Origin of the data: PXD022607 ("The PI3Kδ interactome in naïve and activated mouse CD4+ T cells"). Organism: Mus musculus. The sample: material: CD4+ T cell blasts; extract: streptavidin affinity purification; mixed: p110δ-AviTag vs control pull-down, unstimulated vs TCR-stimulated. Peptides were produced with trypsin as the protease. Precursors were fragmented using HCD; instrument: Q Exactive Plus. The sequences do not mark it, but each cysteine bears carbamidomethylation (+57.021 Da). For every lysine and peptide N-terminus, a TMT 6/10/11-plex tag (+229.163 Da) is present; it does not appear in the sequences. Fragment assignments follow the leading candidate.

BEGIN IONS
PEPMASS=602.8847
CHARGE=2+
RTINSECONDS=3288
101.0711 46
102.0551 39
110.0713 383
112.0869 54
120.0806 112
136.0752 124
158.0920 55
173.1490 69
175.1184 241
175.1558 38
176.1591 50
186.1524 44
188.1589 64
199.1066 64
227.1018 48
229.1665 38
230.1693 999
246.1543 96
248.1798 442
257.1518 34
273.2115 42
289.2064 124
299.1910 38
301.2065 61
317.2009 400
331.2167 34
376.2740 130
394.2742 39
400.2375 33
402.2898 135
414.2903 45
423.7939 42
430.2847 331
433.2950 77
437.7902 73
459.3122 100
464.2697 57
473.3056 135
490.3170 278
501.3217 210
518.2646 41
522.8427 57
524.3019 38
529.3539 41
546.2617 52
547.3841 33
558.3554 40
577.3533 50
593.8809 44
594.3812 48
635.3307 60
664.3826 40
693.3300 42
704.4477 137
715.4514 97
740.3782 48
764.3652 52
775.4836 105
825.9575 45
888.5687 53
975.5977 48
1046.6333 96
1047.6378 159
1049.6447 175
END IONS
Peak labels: y1 +K 376.27, y2 +G 433.30, y3 +G 490.32, y5 +TL 704.45, y6 +A 775.48, y7 +L 888.57, b1 +S 317.20, b2 +L 430.28, b3 +A 501.32, b5 +TL 715.45, a1 289.21, a2 402.29, prec-H2O++ 593.88, intact tag 230.17, prec-H2O++ isotope 594.38
Suggested sequence: SLATLGGK
P(correct): 0.99
Other candidates: none
Theoretical neutral mass: 1203.7593 Da; Mass error: -3.7 ppm; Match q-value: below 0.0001; Protein match: BRCA2-interacting transcriptional repressor EMSY (Emsy, Q8BMB0); Residues: 510-517; Observed mass: 1203.755 Da